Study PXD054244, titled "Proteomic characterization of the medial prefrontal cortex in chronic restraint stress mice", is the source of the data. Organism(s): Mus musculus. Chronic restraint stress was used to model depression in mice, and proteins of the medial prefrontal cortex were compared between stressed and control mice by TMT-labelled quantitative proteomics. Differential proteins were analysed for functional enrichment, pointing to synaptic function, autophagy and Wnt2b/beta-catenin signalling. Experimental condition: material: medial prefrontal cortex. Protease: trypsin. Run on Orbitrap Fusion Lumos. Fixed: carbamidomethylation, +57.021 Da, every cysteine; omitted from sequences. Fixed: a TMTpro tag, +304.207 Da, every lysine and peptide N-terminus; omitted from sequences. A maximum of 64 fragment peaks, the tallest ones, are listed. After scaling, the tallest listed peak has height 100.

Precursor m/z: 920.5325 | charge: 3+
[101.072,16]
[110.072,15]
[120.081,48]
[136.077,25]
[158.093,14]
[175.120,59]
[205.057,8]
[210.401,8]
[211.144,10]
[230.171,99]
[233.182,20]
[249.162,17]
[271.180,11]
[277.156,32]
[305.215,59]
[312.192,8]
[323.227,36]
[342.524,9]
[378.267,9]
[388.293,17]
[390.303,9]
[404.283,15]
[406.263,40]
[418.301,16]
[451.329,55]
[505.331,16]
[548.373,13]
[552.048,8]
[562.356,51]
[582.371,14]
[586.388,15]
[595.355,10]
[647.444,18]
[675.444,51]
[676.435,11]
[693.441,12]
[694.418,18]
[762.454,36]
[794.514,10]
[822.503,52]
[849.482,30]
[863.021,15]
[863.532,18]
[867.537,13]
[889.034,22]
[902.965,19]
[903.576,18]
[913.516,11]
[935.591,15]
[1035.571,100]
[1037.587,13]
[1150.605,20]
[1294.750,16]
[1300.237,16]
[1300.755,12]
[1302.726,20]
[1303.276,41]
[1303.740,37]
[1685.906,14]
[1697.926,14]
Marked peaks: 101.072 imm Q, 120.081 imm F, 136.077 imm Y, 158.093 y1-NH3, 175.120 y1, 249.162 int. LY-CO, 271.180 y2-NH3, 277.156 int. LY, 305.215 whole tag, 312.192 int. PTL, 378.267 a1, 406.263 b1, 505.331 b2, 562.356 b3, 647.444 a4, 675.444 b4, 762.454 y6, 794.514 a5, 822.503 b5, 849.482 y7, 863.021 b11++, 935.591 b6, 1035.571 y8, 1150.605 y9
What it could be:
1. TVGLFLQGGKDWSPTLYIR [firm]
Mods: only the fixed ones; Formula: C117[13C]14H205N27[15N]4O33; Theoretical neutral mass: 2758.5667 Da; Precursor error: +3.2 ppm; Share of listed intensity explained: 52%; Bond coverage: 11 of 18; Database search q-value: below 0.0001; Source protein: Glycerol-3-phosphate dehydrogenase, mitochondrial (Gpd2, Q64521); Location: 464-482; Species: Mus musculus; Precursor neutral mass: 2758.576 Da